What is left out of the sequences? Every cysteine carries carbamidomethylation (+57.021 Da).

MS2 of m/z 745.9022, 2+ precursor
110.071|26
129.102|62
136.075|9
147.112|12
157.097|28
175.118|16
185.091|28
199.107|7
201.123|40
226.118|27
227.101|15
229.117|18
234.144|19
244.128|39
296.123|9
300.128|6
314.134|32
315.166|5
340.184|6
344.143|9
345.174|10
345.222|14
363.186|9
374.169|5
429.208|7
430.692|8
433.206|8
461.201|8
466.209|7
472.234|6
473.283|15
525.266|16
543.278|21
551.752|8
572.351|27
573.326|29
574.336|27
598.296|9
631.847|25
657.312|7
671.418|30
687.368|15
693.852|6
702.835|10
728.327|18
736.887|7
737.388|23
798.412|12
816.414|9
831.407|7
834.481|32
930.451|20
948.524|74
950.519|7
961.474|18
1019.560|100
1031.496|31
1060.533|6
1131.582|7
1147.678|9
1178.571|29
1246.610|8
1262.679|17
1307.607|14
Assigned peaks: y1 +R at 175.12; y3 +GL at 345.22; y4 +Q at 473.28; y5 +V at 572.35; y6 +V at 671.42; y7 +Y at 834.48; y8 +N at 948.52; y9 +A at 1019.56; y10^2 +K at 574.34; y11 +D at 1262.68; y11^2 at 631.85; b2 +DI at 229.12; b3 +D at 344.14; b4 +K at 472.23; b5 +A at 543.28; b6 +N at 657.31; b5-H2O at 525.27; a2 at 201.12; parent-H2O^2 at 736.89; parent-NH3^2 at 737.39; int DK at 244.13; int DKA at 315.17; int DKAN at 429.21; immonium Y at 136.08
Best candidate: DIDKANYVVQGLR
Est. probability: 0.99
Other contenders: -
Mods: none
Elemental formula: C65H107N19O21
Calculated mass: 1489.7889 Da
Precursor error: +0.6 ppm
Matched intensity: 49%
Bond coverage: 10 of 12
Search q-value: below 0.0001
Organism: Nasonia vitripennis
Precursor neutral mass: 1489.790 Da
Residues the ladder does not order: D1-I2, G11-L12
Probable second peptide in the scan: SPEFTNENPLESK (2+, m/z 746.35): y1 at 147.11; b2 at 185.09; y2 at 234.14; b3 at 314.13; y3 at 363.19; b4 at 461.20; y5 at 573.33; y6 at 687.37; y8 at 930.45; y9 at 1031.50; y10 at 1178.57; y11 at 1307.61

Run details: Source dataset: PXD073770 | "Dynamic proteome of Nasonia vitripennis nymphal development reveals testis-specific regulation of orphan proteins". The sample comes from Nasonia vitripennis. Enzymatic digestion was performed using trypsin. The measurements were made on Q Exactive HF.